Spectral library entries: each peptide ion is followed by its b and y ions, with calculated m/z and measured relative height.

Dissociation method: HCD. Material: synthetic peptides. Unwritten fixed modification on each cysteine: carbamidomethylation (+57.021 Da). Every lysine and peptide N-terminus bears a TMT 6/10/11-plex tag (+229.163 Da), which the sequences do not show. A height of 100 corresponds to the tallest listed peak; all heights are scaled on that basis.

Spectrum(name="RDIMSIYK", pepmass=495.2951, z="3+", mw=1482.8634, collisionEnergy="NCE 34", peakList=[(193.6393,2,"b1^2+"),(251.1528,51,"b2^2+"),(270.1732,8,"y2^2+"),(307.6948,9,"b3^2+"),(373.2151,18,"b4^2+"),(376.2757,47,"y1"),(386.2713,2,"b1"),(416.7310,45,"b5^2+"),(473.2731,21,"b6^2+"),(501.2982,5,"b2"),(539.3391,100,"y2"),(554.8047,10,"b7^2+"),(614.3823,3,"b3"),(652.4232,15,"y3"),(739.4551,20,"y4"),(745.4228,4,"b4"),(832.4548,8,"b5"),(870.4957,3,"y5"),(945.5389,5,"b6"),(983.5797,5,"y6"),(1108.6022,1,"b7")])

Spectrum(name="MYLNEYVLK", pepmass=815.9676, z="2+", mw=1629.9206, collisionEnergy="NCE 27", peakList=[(361.2107,90,"b1"),(376.2757,100,"y1"),(489.3598,75,"y2"),(524.2740,59,"b2"),(588.4282,36,"y3"),(637.3581,57,"b3"),(994.5771,41,"y6"),(1043.5070,28,"b6"),(1107.6611,24,"y7"),(1142.5753,37,"b7"),(1255.6594,28,"b8"),(1270.7245,35,"y8")])

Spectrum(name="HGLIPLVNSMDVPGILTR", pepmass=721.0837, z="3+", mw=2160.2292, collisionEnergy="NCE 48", peakList=[(175.1190,19,"y1"),(184.1182,3,"b1^2+"),(212.6289,5,"b2^2+"),(269.1710,9,"b3^2+"),(276.1666,5,"y2"),(325.7130,8,"b4^2+"),(328.7081,1,"y6^2+"),(367.2291,21,"b1"),(374.2394,7,"b5^2+"),(389.2507,6,"y3"),(424.2506,59,"b2"),(430.7814,1,"b6^2+"),(502.3347,2,"y4"),(537.3347,100,"b3"),(559.3562,7,"y5"),(650.4187,66,"b4"),(656.4090,30,"y6"),(747.4715,2,"b5"),(755.4774,20,"y7"),(860.5555,5,"b6"),(870.5043,5,"y8"),(1001.5448,2,"y9"),(1088.5769,2,"y10"),(1202.6198,2,"y11")])

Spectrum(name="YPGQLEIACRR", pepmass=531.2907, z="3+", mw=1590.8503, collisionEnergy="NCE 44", peakList=[(166.1137,3,"y2^2+"),(175.1190,55,"y1"),(246.1290,1,"y3^2+"),(281.6476,6,"y4^2+"),(331.2201,2,"y2"),(393.2336,100,"b1"),(402.7109,3,"y6^2+"),(459.2529,3,"y7^2+"),(490.2863,4,"b2"),(491.2507,3,"y3"),(523.2822,2,"y8^2+"),(547.3077,46,"b3"),(551.7929,5,"y9^2+"),(562.2878,6,"y4"),(600.3193,44,"y10^2+"),(675.3663,48,"b4"),(709.3766,3,"b10^2+"),(788.4504,7,"b5"),(804.4145,2,"y6"),(917.4930,6,"b6")])

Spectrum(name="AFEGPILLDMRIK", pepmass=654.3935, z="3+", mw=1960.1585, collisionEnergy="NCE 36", peakList=[(301.2073,12,"b1"),(376.2757,15,"y1"),(388.7543,100,"y4^2+"),(448.2757,5,"b2"),(489.3598,9,"y2"),(577.3184,13,"b3"),(634.3398,19,"b4"),(692.9310,12,"y10^2+"),(736.9103,4,"b11^2+"),(776.5014,7,"y4"),(830.9865,7,"y12^2+"),(844.4766,11,"b6"),(957.5607,5,"b7"),(1185.6716,13,"b9")])

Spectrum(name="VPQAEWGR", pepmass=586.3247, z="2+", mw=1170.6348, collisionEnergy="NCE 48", peakList=[(175.1190,81,"y1"),(232.1404,23,"y2"),(329.2386,100,"b1"),(418.2197,37,"y3"),(426.2914,6,"b2"),(547.2623,5,"y4"),(554.3500,27,"b3"),(618.2994,8,"y5"),(625.3871,7,"b4"),(746.3580,4,"y6"),(754.4297,3,"b5"),(843.4108,12,"y7")])

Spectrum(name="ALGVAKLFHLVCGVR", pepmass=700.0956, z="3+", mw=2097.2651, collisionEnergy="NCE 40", peakList=[(175.1190,81,"y1"),(274.1874,4,"y2"),(301.2073,82,"b1"),(331.2088,14,"y3"),(414.2914,41,"b2"),(420.7291,4,"y7^2+"),(471.3128,43,"b3"),(491.2395,23,"y4"),(499.8418,75,"b6^2+"),(570.3813,36,"b4"),(590.3079,30,"y5"),(629.9180,100,"b8^2+"),(641.4184,25,"b5"),(698.4474,77,"b9^2+"),(703.3920,43,"y6"),(729.4343,11,"y10^2+"),(754.9895,17,"b10^2+"),(764.9528,20,"y11^2+"),(804.5237,10,"b11^2+"),(814.4870,7,"y12^2+"),(840.4509,49,"y7"),(842.9977,26,"y13^2+"),(884.5391,8,"b12^2+"),(899.5398,23,"y14^2+"),(913.0497,5,"b13^2+"),(962.5840,12,"b14^2+"),(987.5193,49,"y8"),(998.6763,4,"b6"),(1100.6034,32,"y9"),(1111.7604,5,"b7"),(1258.8287,4,"b8"),(1457.8612,7,"y10"),(1528.8983,16,"y11"),(1684.9883,2,"y13")])

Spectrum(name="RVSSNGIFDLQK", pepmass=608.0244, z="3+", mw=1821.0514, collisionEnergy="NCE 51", peakList=[(193.6393,15,"b1^2+"),(243.1735,3,"b2^2+"),(286.6895,4,"b3^2+"),(376.2757,100,"y1"),(386.2713,33,"b1"),(387.2270,51,"b5^2+"),(415.7377,51,"b6^2+"),(485.3397,3,"b2"),(504.3343,50,"y2"),(545.8140,2,"b8^2+"),(572.3718,6,"b3"),(603.3275,8,"b9^2+"),(617.4184,24,"y3"),(659.4038,11,"b4"),(732.4453,14,"y4"),(773.4467,33,"b5"),(830.4682,50,"b6"),(879.5137,5,"y5"),(943.5522,4,"b7"),(1205.6476,8,"b9")])